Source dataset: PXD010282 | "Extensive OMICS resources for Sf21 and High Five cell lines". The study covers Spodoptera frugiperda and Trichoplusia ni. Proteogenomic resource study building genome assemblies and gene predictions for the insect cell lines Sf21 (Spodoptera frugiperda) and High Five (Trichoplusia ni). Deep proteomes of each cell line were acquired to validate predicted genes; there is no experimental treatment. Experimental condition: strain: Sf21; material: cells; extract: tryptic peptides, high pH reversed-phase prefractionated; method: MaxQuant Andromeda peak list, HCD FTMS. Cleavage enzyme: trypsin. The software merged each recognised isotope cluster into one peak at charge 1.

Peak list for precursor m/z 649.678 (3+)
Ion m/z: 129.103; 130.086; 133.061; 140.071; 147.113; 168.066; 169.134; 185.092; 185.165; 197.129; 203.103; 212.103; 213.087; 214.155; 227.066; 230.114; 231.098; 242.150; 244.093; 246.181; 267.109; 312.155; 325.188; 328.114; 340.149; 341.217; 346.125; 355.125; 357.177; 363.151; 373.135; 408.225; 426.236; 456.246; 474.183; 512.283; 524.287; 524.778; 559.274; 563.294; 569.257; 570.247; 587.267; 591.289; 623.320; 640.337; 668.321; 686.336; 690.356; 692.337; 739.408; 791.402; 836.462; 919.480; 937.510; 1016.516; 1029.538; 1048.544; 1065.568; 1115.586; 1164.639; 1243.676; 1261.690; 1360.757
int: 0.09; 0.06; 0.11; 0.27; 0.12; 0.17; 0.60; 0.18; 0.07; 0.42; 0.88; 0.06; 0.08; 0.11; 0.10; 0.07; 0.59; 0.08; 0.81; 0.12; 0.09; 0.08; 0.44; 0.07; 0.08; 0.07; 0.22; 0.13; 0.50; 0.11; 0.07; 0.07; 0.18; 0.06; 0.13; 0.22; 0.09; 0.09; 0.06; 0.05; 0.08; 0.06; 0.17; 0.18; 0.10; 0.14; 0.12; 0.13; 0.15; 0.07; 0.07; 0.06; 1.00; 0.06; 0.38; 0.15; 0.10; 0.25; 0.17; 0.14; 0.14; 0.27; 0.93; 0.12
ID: TEDQLVPVQTPVQHEVK
P(correct): 0.99
Could also be: none
PTMs: none
Intensity explained: 85%
Bonds covered: 14 of 16
Order not fixed by the main ion series: T1-E2, H14-E15
Peak assignments: {"y(7)": 836.462, "y(11)": 1261.690, "a(2)": 203.103, "int. DQ": 244.093, "int. VP-CO": 169.134, "b(2)": 231.098, "int. DQL": 357.177, "int. PVQ": 325.188, "int. VP": 197.129, "y(8)": 937.510, "y(11)-H2O": 1243.676, "y(9)-NH3": 1048.544, "b(3)": 346.125, "y(4)": 512.283, "int. PVQHE": 591.289, "int. PVQT": 426.236, "y(9)": 1065.568, "b(5)": 587.267, "int. PVQHEV": 690.356, "y(5)": 640.337, "y(10)": 1164.639, "int. EDQ-H2O": 355.125, "b(6)": 686.336, "b(4)": 474.183, "y(2)": 246.181, "y(12)": 1360.757, "b(6)-H2O": 668.321, "y(1)": 147.113, "int. QL-CO": 214.155, "y(5)-NH3": 623.320, "y(9)-H2O^2": 524.287, "y(9)-NH3^2": 524.778, "int. HE": 267.109, "y(1)-H2O": 129.103, "b(2)-H2O": 213.087, "int. QL": 242.150, "b(5)-H2O": 569.257, "int. QT": 230.114, "y(6)": 739.408, "int. EDQ": 373.135, "int. QLV": 341.217, "b(3)-H2O": 328.114, "a(5)": 559.274, "y(1)-NH3": 130.086, "int. DQLV": 456.246, "int. QT-H2O": 212.103}